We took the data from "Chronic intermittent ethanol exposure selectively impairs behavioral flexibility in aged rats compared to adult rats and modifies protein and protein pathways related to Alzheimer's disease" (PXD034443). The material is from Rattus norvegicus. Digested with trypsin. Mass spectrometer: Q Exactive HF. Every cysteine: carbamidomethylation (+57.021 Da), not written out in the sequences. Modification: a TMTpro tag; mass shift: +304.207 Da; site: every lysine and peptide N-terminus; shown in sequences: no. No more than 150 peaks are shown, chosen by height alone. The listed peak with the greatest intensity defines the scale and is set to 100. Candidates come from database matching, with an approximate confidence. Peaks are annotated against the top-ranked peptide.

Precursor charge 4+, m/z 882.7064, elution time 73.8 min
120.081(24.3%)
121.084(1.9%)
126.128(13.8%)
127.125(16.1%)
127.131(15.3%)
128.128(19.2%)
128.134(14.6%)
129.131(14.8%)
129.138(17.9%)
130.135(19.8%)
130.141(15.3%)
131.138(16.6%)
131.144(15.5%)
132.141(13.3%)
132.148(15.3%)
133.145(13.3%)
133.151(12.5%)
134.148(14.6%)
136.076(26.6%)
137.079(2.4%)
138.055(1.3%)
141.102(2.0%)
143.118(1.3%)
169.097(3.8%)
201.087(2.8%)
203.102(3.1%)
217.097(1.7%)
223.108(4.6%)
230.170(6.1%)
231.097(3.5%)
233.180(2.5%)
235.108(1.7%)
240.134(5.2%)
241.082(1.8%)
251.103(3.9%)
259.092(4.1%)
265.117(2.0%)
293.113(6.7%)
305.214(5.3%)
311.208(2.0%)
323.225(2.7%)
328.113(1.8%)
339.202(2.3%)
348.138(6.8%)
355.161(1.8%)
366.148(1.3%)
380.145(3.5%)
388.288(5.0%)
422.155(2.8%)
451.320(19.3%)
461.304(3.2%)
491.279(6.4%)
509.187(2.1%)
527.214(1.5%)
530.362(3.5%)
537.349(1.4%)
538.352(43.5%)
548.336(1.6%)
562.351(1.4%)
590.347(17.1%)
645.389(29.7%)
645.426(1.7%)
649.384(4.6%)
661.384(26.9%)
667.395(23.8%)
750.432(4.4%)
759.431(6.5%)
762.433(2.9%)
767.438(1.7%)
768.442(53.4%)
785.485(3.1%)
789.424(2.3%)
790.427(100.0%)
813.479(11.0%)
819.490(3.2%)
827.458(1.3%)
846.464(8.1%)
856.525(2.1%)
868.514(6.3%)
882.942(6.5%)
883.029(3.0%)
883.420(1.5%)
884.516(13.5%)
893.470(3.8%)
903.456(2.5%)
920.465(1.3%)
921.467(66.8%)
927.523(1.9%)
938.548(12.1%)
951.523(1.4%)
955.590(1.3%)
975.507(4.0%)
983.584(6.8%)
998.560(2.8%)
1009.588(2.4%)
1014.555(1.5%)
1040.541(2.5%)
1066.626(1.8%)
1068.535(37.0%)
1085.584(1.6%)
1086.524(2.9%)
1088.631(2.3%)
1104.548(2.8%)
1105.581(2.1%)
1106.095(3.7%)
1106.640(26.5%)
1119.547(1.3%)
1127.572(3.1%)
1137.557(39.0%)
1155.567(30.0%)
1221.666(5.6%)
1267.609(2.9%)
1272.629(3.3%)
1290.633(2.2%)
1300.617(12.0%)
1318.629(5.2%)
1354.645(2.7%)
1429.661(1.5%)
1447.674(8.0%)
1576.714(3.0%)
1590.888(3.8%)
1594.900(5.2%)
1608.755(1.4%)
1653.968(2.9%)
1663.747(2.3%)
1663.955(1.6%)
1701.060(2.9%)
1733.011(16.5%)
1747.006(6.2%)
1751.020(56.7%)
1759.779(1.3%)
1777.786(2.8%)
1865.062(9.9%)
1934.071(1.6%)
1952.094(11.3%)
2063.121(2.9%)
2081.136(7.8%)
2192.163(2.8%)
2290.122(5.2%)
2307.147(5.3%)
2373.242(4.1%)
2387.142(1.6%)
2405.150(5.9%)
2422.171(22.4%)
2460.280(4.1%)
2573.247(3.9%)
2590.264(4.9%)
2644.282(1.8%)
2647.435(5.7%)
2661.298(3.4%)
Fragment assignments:
  451.320 y1
  538.352 y2
  667.395 y3
  768.442 y4
  938.548 y6
  1009.588 y7
  1106.640 y8
  1221.666 y9
  1653.968 y10
  1751.020 y11
  1865.062 y12
  1952.094 y13
  2081.136 y14
  2373.242 y16
  2460.280 y17
  491.279 b2
  590.347 b3
  661.384 b4
  790.427 b5
  921.467 b6
  1068.535 b7
  1155.567 b8
  1318.629 b9
  1447.674 b10
  1576.714 b11
  1663.747 b12
  1777.786 b13
  2307.147 b15
  2422.171 b16
  2590.264 b18
  2661.298 b19
  649.384 y3-H2O
  750.432 y4-H2O
  1088.631 y8-H2O
  1733.011 y11-H2O
  1934.071 y13-H2O
  2063.121 y14-H2O
  2192.163 y15-H2O
  903.456 b6-H2O
  1137.557 b8-H2O
  1300.617 b9-H2O
  1429.661 b10-H2O
  1759.779 b13-H2O
  2290.122 b15-NH3
  2405.150 b16-NH3
  2573.247 b18-NH3
  2644.282 b19-NH3
  562.351 a3
  762.433 a5
  893.470 a6
  1040.541 a7
  1127.572 a8
  1290.633 a9
  141.102 internal PA-CO
  169.097 internal PA
  201.087 internal AE
  203.102 internal TE-CO
  217.097 internal FS-H2O
  223.108 internal SY-CO
  231.097 internal TE
  235.108 internal FS
  240.134 internal PAA
  241.082 internal EE-H2O
  251.103 internal SY
  259.092 internal EE
  265.117 internal YE-CO
  293.113 internal YE
  339.202 internal PAAV
  348.138 internal MFS-H2O
  355.161 internal DPAA
  366.148 internal MFS
  380.145 internal SYE
  422.155 internal YEE
  509.187 internal SYEE
  527.214 internal FSYE
  530.362 internal PK
  548.336 internal KD
  645.389 internal PKD
  759.431 internal NPKD
  813.479 internal PKDPA
  884.516 internal PKDPAA
  120.081 imm. F
  136.076 imm. Y
  305.214 whole tag
  126.128 tag reporter
  127.125 tag reporter
  127.131 tag reporter
  128.128 tag reporter
  128.134 tag reporter
  129.131 tag reporter
  129.138 tag reporter
  130.135 tag reporter
  130.141 tag reporter
  131.138 tag reporter
  131.144 tag reporter
  132.141 tag reporter
  132.148 tag reporter
  133.145 tag reporter
  133.151 tag reporter
  134.148 tag reporter
  121.084 imm. F iso1
  137.079 imm. Y iso1
Top candidate: GEVAEMFSYEESNPKDPAAVTESK
Certainty: confident, 99%
Mods: only the fixed ones; Elemental formula: C136[13C]21H246N30[15N]6O52S; Mass error: +0.2 ppm; Share of listed intensity explained: 89%; Bonds covered: 22 of 23; Protein: Histocompatibility 13 (Predicted), isoform CRA_d (Hm13, A6KHP9); Position in protein: 338-361; Precursor neutral mass: 3526.796 Da; Order not shown by the fragments: G1-E2